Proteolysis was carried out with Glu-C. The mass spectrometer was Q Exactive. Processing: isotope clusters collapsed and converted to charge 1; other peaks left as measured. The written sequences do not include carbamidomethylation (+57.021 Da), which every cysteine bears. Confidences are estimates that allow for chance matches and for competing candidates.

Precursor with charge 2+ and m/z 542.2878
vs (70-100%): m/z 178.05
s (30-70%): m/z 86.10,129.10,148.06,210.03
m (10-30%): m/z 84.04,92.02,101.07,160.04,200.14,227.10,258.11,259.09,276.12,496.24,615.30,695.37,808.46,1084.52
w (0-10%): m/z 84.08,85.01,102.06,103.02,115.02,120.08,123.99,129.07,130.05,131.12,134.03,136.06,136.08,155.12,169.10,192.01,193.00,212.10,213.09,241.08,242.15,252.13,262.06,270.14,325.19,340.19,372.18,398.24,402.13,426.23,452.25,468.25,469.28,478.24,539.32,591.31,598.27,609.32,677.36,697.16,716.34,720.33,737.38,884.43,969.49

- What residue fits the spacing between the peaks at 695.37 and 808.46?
  It works out to 113.09, which fits leucine or isoleucine (L/I) (residue mass 113.08).

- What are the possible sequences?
  AKPATPEIQE
P(correct): 0.99
Alternative assignments: none close

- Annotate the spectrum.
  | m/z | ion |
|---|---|
| 86.10 | imm. L/I |
| 148.06 | y1 |
| 695.37 | b7 |
| 258.11 | y2-H2O |
| 259.09 | y2-NH3 |
| 101.07 | imm. Q |
| 200.14 | b2 |
| 615.30 | y5 |
| 84.04 | imm. E-H2O |
| 276.12 | y2 |
| 808.46 | b8 |
| 496.24 | int(PATPE) |
| 130.05 | y1-H2O |
| 340.19 | int(PEI) |
| 102.06 | imm. E |
| 84.08 | imm. K-NH3 |
| 468.25 | int(PEIQ) |
| 270.14 | int(PAT) |
| 469.28 | b5 |
| 609.32 | int(PATPEI) |
| 884.43 | y8 |
| 452.25 | b5-NH3 |
| 252.13 | int(PAT-H2O) |
| 398.24 | int(KPAT) |
| 372.18 | y3-NH3 |
| 716.34 | y6 |
| 598.27 | y5-NH3 |
| 677.36 | b7-H2O |

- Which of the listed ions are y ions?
  y1, y2, y5, y6 and y8.

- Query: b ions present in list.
  b2, b5, b7 and b8.

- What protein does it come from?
  Cystatin-A (CSTA, P01040), residues 9 to 18.